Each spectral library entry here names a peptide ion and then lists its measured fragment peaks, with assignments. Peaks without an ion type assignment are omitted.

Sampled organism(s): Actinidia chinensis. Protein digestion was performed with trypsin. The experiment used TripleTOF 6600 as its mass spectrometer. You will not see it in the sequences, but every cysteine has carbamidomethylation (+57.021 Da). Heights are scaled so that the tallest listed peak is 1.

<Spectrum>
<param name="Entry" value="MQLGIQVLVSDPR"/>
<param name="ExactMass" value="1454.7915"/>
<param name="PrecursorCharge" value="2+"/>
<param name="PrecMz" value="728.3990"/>
<m_z>104.051 175.122 260.107 272.172 373.190 413.192 515.304 543.299 573.303 671.363 686.387 719.894 770.425 785.448 883.496 913.505 982.576 1083.616 1184.644 1196.700</m_z>
<height>0.17 0.05 0.37 1.00 0.18 0.07 0.08 0.14 0.17 0.07 0.22 0.10 0.10 0.30 0.08 0.48 0.08 0.50 0.08 0.57</height>
<ann>"immonium M" "y1" "b2" "y2" "b3" "b4-NH3" "a5" "b5" "y5" "b6" "y6" "parent-NH3 2+" "b7" "y7" "b8" "y8" "b9" "y10" "b11" "y11"</ann>
</Spectrum>
Certainty: high